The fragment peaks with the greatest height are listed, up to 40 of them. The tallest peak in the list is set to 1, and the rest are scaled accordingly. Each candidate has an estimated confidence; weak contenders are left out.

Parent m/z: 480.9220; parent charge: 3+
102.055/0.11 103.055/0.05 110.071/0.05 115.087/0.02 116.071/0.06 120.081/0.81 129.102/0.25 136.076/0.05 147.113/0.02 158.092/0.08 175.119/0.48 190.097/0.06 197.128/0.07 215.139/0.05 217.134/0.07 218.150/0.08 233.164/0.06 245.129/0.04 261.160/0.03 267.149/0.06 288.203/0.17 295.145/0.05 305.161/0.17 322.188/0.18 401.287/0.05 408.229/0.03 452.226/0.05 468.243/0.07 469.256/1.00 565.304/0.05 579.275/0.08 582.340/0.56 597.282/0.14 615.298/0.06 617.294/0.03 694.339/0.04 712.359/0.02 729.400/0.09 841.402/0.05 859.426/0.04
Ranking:
  ELKDEPFIFFR (0.99)
Mods: none
Elemental formula: C70H101N15O18
Theoretical neutral mass: 1439.7449 Da
Cleavages seen: 6 of 10
Protein: Uncharacterized HTH-type transcriptional regulator YwbI (ywbI, P39592)
Organism: Bacillus subtilis
Stretches of unproven order: E1-E5
Ions assigned:
mz,ion
102.055,a1
120.081,imm. F
158.092,y1-NH3
175.119,y1
215.139,a2
217.134,internal-PF-CO
233.164,internal-FI-CO
245.129,internal-PF
261.160,internal-FI
267.149,internal-FF-CO
295.145,internal-FF
305.161,y2-NH3
322.188,y2
408.229,internal-FIF
452.226,y3-NH3
468.243,b4-H2O
469.256,y3
582.340,y4
597.282,b5-H2O
615.298,b5
694.339,b6-H2O
712.359,b6
729.400,y5
841.402,b7-H2O
859.426,b7

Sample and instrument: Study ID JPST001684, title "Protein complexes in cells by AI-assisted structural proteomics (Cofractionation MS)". The sample is from Bacillus subtilis subsp. subtilis str. 168. For digestion, trypsin was used. The instrument used was Q Exactive.